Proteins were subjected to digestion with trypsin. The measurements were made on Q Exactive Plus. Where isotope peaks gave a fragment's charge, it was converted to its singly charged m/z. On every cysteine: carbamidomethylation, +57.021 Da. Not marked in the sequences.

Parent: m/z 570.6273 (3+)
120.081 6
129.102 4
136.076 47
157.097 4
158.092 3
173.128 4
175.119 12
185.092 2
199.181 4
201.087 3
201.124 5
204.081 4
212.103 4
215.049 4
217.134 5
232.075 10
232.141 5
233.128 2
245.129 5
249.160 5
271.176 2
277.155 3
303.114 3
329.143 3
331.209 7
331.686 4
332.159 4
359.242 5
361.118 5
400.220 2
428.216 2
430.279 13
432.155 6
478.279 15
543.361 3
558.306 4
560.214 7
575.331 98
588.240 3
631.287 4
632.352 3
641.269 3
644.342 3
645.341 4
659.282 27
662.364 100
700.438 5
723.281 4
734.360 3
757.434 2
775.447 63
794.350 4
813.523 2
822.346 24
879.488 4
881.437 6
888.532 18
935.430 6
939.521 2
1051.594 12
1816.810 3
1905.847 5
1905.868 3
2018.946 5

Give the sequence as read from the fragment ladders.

A neutral mass of 1708.860 Da follows from the precursor at m/z 570.6273 with charge 3+.

y-ion ladder, read starting at the C-terminus, from H2O plus a proton (19.018):
y1 175.119: +156.101 = R
y2 232.141: +57.022 = G
y3 331.209: +99.068 = V
y4 478.279: +147.070 = F
y5 575.331: +97.052 = P
y6 662.364: +87.033 = S
y7 775.447: +113.083 = L/I
y8 888.532: +113.085 = L/I
y9 1051.594: +163.062 = Y
Last y ion to MH+: 658.27 = a gap (residues unknown)

Reading the b ions from the N-terminus, with a proton (1.007) as the start:
b2 232.075: +231.068 = possibly A + C(+57.02) (order not shown)
b3 303.114: +71.039 = A
b4 432.155: +129.041 = E
b? 560.214: +128.059 = possibly Q, or A + G (order not shown)
b? 659.282: +99.068 = V
b? 822.346: +163.064 = Y
b? 935.430: +113.084 = L/I

Putting the steps together: [gap 231.068]AE[gap 128.059]VYLLSPFVGR. This is not a full sequence. Mass does not tell L from I, so L stands for either.

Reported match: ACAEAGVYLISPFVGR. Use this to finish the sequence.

AC(cam) accounts for the 231.068 gap (calc. 231.068).
AG accounts for the 128.059 gap (calc. 128.059).
The whole peptide comes to 1708.861 Da, against 1708.860 measured.

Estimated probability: 99%
Peak assignments: [(662.364, "y6"), (575.331, "y5"), (775.447, "y7"), (136.076, "imm. Y"), (659.282, "b7"), (822.346, "b8"), (888.532, "y8"), (478.279, "y4"), (175.119, "y1"), (1051.594, "y9"), (232.075, "b2"), (560.214, "b6"), (331.209, "y3"), (120.081, "imm. F"), (935.430, "b9"), (432.155, "b4"), (361.118, "CAE internal"), (245.129, "PF internal"), (201.124, "IS internal"), (217.134, "PF-28 internal"), (249.160, "YL-28 internal"), (232.141, "y2"), (332.159, "SPF internal"), (631.287, "a7"), (645.341, "y6-17"), (204.081, "a2"), (794.350, "a8"), (173.128, "IS-28 internal"), (558.306, "y5-17"), (331.686, "y6^2"), (129.102, "GV-28 internal"), (157.097, "GV internal"), (277.155, "YL internal"), (303.114, "b3"), (641.269, "b7-18"), (201.087, "AE internal"), (158.092, "y1-17"), (185.092, "SP internal"), (757.434, "y7-18")]